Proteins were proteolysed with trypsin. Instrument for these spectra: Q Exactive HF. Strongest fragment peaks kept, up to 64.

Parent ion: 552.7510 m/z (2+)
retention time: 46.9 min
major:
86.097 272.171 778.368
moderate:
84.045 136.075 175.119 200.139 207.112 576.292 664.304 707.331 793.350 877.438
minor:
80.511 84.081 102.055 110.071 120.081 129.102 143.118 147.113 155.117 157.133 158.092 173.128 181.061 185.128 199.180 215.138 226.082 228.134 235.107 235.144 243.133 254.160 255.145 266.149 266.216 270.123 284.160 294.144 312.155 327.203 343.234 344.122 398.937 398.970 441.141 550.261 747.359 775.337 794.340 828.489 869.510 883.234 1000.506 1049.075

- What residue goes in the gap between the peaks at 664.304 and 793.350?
  The gap equals 129.046 and corresponds to glutamate (E), which has a residue mass of 129.043.

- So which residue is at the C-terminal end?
  Arginine, R.

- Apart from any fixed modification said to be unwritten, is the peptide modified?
  Yes, it bears cyclisation to pyroglutamate on the N-terminus.

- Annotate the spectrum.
  84.045  a1
86.097  imm L/I
102.055  imm E
136.075  imm Y
158.092  y1-NH3
175.119  y1
181.061  b2-H2O
215.138  IE-CO internal
243.133  IE internal
254.160  y2-H2O
255.145  y2-NH3
272.171  y2
284.160  a3
294.144  b3-H2O
312.155  b3
550.261  y4
664.304  y5
775.337  y6-H2O
793.350  y6

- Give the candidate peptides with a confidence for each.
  {"(pyro)-QSIENYDPR": 0.99}
Further peaks fit a co-eluting peptide: NLVAMGC(cam)LAR/2 at m/z 552.79, with b2 228.134, b3 327.203, y5 576.292, y6 707.331, y7 778.368, y8 877.438